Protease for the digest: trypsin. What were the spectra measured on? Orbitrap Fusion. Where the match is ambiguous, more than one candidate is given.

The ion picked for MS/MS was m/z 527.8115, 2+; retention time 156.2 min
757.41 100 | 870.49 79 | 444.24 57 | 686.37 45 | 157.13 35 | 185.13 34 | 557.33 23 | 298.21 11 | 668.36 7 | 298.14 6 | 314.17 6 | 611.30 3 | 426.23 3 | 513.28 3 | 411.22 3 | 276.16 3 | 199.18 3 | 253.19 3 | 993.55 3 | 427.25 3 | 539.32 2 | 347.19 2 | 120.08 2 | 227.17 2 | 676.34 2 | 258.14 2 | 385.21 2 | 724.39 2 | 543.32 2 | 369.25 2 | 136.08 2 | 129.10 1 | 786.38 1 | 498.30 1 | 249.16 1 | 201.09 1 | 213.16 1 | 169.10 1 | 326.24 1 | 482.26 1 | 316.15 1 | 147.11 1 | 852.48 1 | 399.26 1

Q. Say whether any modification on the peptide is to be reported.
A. No modification to report.

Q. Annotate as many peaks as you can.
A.
  147.11 y1
  276.16 y2
  347.19 y3
  444.24 y4
  557.33 y5
  686.37 y6
  757.41 y7
  870.49 y8
  185.13 b2
  298.21 b3
  369.25 b4
  498.30 b5
  129.10 y1-H2O
  258.14 y2-H2O
  426.23 y4-H2O
  539.32 y5-H2O
  668.36 y6-H2O
  852.48 y8-H2O
  157.13 a2
  169.10 int. PA
  199.18 int. LL-CO
  201.09 int. AE
  227.17 int. LL
  298.14 int. PAE
  314.17 int. LAE
  411.22 int. AELP
  427.25 int. LLAE

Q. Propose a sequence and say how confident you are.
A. ALLAELPAEK [near certain, 99%]

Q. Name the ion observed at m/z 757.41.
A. mz=757.41; ion=y7; description=the last 7 residues (AELPAEK), charge 1+

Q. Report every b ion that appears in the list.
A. b2, b3, b4 and b5.

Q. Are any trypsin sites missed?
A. No, none.